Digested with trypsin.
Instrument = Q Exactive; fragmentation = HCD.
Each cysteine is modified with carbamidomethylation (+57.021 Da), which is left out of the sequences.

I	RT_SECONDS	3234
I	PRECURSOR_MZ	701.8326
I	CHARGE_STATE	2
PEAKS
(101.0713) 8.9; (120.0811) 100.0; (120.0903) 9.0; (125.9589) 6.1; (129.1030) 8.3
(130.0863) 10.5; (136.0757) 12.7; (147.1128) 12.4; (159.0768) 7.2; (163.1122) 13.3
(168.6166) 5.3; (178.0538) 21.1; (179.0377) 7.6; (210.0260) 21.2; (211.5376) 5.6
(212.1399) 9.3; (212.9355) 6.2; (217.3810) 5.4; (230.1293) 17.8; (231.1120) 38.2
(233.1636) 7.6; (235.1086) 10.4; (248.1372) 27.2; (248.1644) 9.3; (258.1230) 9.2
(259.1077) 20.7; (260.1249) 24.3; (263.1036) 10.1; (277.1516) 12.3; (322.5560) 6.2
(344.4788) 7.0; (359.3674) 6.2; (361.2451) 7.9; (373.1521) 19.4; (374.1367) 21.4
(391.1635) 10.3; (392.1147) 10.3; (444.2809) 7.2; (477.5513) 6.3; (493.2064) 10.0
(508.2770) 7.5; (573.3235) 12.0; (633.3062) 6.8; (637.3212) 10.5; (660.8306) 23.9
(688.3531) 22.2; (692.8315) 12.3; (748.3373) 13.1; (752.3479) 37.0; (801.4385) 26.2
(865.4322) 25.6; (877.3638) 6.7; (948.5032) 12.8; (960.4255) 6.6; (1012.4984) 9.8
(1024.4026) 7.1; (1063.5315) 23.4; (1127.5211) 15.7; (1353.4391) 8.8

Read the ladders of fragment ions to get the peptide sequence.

The precursor at m/z 701.8326 with charge 2+ has a neutral mass of 1401.651 Da.

y ions read from the C-terminal end; the starting point is water plus a proton (19.018):
y1 147.1128: +128.0950 = K
y2 248.1644: +101.0516 = T
y3 361.2451: +113.0807 = L/I
y4 508.2770: +147.0319 = M(+15.99)
y5 637.3212: +129.0442 = E
y6 752.3479: +115.0267 = D
y7 865.4322: +113.0843 = L/I
y8 1012.4984: +147.0662 = F
y9 1127.5211: +115.0227 = D
From the last y ion to the intact peptide (MH+): 275.14 = a mass that would fit F + Q, or K + M(+15.99)

Result: <gap 275.14>DFLDEM[Oxidation]LTK, incomplete where a mass is shown. Read L as L or I.

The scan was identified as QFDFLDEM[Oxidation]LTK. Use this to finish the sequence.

Gap 275.14 -> QF (275.127)
Its calculated mass is 1401.649 Da, and the precursor gives 1401.651.

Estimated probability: 99%
Ions assigned: 147.1128: y1, 248.1644: y2, 361.2451: y3, 508.2770: y4, 637.3212: y5, 752.3479: y6, 865.4322: y7, 1012.4984: y8, 1127.5211: y9, 391.1635: b3, 129.1030: y1-H2O, 130.0863: y1-NH3, 444.2809: y4-CH4SO, 573.3235: y5-CH4SO, 688.3531: y6-CH4SO, 801.4385: y7-CH4SO, 948.5032: y8-CH4SO, 1063.5315: y9-CH4SO, 258.1230: b2-H2O, 259.1077: b2-NH3, 373.1521: b3-H2O, 374.1367: b3-NH3, 633.3062: b5-H2O, 748.3373: b6-H2O, 877.3638: b7-H2O, 1024.4026: b8-H2O, 101.0713: a1, 248.1372: a2, 692.8315: parent-H2O++, 235.1086: internal FD-CO, 263.1036: internal FD, 392.1147: internal DEM[Oxidation], 120.0811: immonium F